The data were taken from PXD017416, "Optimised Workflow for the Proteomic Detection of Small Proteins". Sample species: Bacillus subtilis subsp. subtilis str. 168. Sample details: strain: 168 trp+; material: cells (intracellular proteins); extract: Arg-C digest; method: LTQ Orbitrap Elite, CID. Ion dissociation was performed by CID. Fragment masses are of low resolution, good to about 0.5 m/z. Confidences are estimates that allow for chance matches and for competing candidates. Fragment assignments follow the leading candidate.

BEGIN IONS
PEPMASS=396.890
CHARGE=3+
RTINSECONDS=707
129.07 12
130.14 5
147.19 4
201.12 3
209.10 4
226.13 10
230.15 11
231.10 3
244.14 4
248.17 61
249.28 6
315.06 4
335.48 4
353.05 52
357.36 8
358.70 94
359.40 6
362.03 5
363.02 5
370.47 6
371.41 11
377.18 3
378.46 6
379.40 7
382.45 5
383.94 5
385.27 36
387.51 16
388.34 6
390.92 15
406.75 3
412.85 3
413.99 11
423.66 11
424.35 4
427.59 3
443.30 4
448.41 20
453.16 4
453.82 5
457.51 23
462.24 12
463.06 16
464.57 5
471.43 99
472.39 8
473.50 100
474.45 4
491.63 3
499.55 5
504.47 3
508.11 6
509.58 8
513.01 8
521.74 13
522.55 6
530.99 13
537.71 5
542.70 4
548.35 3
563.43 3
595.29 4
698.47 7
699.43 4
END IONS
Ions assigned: y1 (147.19), y2 (248.17), y3 (377.18), y4 (448.41), y7++ (423.66), y8++ (473.50), y9+++ (358.70), b2 (244.14), b6++ (371.41), b8++ (471.43), b9++ (521.74), y1-H2O (129.07), y2-H2O (230.15), b2-H2O (226.13), b8-H2O++ (462.24), precursor-H2O+++ (390.92)
Top candidate: DKVREIAETK (prob. 99%)
Chemical formula: C50H89N15O18 | Matched intensity: 57% | Bond coverage: 7 of 9 | Source protein: Large ribosomal subunit protein uL11 (rplK, Q06796) | Location: 103-112 | Measured neutral mass: 1187.648 Da | Order taken from the database: R4-I6